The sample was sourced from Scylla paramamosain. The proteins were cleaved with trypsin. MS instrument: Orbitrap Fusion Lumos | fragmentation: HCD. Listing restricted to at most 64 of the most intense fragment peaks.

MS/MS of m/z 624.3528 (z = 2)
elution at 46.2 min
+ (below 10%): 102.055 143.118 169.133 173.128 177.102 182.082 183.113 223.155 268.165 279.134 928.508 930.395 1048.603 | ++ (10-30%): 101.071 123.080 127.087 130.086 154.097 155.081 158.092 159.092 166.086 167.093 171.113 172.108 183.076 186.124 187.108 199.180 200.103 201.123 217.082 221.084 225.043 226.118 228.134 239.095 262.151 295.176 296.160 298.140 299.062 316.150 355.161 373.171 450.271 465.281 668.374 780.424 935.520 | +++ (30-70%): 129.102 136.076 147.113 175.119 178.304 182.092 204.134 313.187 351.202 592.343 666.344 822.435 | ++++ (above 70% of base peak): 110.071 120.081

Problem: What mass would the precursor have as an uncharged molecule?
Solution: Neutral mass = 2 × (m/z − 1.00728) = 1246.691 Da.

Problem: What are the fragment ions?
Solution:
101.071 a(1)
102.055 imm E
120.081 imm F
129.102 y(1)-H2O
130.086 y(1)-NH3
143.118 internal-LG-CO
147.113 y(1)
171.113 internal-LG
172.108 a(2)
182.092 b(2)-H2O
183.076 b(2)-NH3
186.124 y(2)-H2O
187.108 y(2)-NH3
200.103 b(2)
204.134 y(2)
217.082 internal-SE
295.176 b(3)-H2O
296.160 b(3)-NH3
298.140 internal-VSE-H2O
313.187 b(3)
316.150 internal-VSE
351.202 y(3)
373.171 internal-GVSE
450.271 y(4)
465.281 b(5)-H2O
666.344 y(6)
780.424 b(8)-H2O
822.435 y(8)
935.520 y(9)
1048.603 y(10)

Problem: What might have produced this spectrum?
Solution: QALLGVSEVFGK (very high, 99%)

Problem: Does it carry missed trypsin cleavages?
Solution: No site was missed.

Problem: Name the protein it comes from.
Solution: Transferrin-like domain-containing protein (O3P69_000894, A0AAW0UVA1), residues 676 to 687.

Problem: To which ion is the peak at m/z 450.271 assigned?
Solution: You are looking at y(4) at m/z 450.271, which corresponds to the last 4 residues (VFGK), charge 1+.